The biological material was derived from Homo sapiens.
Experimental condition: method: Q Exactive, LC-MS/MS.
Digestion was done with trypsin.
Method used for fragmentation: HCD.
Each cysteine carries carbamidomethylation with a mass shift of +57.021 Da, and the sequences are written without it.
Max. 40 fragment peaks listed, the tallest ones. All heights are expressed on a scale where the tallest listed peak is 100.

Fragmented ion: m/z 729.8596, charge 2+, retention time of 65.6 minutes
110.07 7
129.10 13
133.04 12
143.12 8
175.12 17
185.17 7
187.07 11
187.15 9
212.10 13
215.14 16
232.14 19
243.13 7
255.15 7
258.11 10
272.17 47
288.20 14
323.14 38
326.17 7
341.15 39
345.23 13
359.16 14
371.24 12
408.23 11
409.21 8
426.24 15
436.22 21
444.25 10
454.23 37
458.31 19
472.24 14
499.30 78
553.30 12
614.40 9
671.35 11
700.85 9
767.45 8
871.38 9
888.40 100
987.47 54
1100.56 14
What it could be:
* EGATLVCGGN(deam)QVPR (probable, 95%)
* EGATLVCGGNQ(deam)VPR (outside chance, 5%)
Molecular formula: C59H99N19O22S; Calculated mass: 1457.6933 Da; Precursor mass error: +7.8 ppm; Intensity explained: 68%; Bonds covered: 10 of 13; Protein: Cytosolic 10-formyltetrahydrofolate dehydrogenase (ALDH1L1, O75891); Protein positions: 768-781; Neutral mass: 1457.705 Da; Order taken from the database: E1-G2, C7-G8, G9-N10
Peak labels for the leading candidate: 133.04 (imm. C(cam)); 175.12 (y1); 187.07 (b2); 187.15 (int. TL-CO); 215.14 (int. TL); 255.15 (y2-NH3); 258.11 (b3); 272.17 (y2); 341.15 (b4-H2O); 359.16 (b4); 371.24 (y3); 444.25 (a5); 454.23 (b5-H2O); 472.24 (b5); 499.30 (y4); 553.30 (b6-H2O); 671.35 (y6); 871.38 (y8-NH3); 888.40 (y8); 987.47 (y9); 1100.56 (y10)